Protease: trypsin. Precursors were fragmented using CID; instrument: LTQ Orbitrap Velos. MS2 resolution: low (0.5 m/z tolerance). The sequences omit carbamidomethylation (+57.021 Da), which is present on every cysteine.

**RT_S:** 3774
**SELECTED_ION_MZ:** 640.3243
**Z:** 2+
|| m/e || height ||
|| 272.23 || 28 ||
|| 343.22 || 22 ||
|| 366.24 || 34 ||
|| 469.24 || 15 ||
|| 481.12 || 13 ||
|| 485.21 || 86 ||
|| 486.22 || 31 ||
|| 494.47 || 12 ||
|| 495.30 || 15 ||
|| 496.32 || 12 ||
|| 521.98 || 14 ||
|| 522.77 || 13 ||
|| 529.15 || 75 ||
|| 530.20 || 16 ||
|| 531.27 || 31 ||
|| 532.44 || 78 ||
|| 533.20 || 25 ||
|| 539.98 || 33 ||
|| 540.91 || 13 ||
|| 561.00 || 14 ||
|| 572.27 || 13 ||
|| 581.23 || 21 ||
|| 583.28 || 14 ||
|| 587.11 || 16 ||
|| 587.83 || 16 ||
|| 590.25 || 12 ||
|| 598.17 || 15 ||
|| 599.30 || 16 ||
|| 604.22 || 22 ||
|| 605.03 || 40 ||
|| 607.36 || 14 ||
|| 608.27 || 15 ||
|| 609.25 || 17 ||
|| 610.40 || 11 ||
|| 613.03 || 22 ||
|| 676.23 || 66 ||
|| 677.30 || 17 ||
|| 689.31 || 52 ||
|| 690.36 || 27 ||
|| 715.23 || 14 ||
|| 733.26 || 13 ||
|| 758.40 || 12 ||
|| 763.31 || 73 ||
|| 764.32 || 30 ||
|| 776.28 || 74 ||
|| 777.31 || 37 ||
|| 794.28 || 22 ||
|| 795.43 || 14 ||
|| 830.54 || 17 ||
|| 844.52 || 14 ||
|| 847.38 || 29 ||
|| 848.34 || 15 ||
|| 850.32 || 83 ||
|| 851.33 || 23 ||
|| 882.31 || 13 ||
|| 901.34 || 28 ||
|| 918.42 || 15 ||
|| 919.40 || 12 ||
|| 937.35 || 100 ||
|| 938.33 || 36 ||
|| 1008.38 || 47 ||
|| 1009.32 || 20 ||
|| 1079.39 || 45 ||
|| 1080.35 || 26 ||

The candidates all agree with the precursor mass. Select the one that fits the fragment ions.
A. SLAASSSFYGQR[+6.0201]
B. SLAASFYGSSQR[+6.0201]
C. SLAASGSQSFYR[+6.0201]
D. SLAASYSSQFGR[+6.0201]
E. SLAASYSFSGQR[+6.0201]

A

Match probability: 99%
Annotated peaks:
b4 343.22
y3 366.24
y8++ 469.24
y4 529.15
y4 isotope 530.20
b7 604.22
y5 676.23
y5 isotope 677.30
b8-H2O 733.26
y6 763.31
y6 isotope 764.32
y7 850.32
y7 isotope 851.33
y8 937.35
y8 isotope 938.33
y9 1008.38
y9 isotope 1009.32
y10 1079.39
y10 isotope 1080.35